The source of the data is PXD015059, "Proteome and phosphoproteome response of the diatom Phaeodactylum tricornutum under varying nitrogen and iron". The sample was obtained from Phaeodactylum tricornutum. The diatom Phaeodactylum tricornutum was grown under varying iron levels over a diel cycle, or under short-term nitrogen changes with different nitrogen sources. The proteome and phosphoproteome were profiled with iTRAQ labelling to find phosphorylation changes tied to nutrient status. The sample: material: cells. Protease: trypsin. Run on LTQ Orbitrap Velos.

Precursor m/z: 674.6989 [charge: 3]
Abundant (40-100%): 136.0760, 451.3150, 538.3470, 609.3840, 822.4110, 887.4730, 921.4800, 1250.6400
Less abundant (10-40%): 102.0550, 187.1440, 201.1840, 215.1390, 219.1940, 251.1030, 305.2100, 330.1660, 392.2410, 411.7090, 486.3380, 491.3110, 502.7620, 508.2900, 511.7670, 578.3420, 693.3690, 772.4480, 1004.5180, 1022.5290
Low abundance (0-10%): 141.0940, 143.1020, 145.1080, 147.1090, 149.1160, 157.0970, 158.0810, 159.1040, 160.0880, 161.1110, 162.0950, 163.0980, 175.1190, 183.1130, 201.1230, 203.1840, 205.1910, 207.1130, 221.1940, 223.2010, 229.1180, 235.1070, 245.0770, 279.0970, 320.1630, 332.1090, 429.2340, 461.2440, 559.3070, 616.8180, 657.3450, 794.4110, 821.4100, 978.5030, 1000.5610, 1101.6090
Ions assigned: y1 at 451.3150, y2 at 538.3470, y3 at 609.3840, y4 at 772.4480, y5 at 887.4730, y6 at 1000.5610, y7 at 1101.6090, b1 at 392.2410, b2 at 491.3110, b3 at 578.3420, b4 at 693.3690, b5 at 822.4110, b6 at 921.4800, b7 at 1022.5290, b9 at 1250.6400, b7-H2O at 1004.5180, a5 at 794.4110, int VT-H2O at 183.1130, int TL-CO at 187.1440, int VT at 201.1230, int YA-CO at 207.1130, int TL at 215.1390, int EV at 229.1180, int YA at 235.1070, int DE at 245.0770, int DY-CO at 251.1030, int DY at 279.0970, int EVT at 330.1660, int SDE at 332.1090, int VTLD at 429.2340, immonium E at 102.0550, immonium Y at 136.0760, whole tag at 305.2100
Best match: (+304.21)-SVSDEVTLDYASK(+304.21), very high
Monoisotopic mass: 2021.0778 Da | Matched intensity: 75% | Bonds covered: 12 of 12 | From protein: protein-tyrosine sulfotransferase (PHATRDRAFT_42741, B7FPD3) | Protein positions: 259-271 | Taxon: Phaeodactylum tricornutum | Measured neutral mass: 2021.075 Da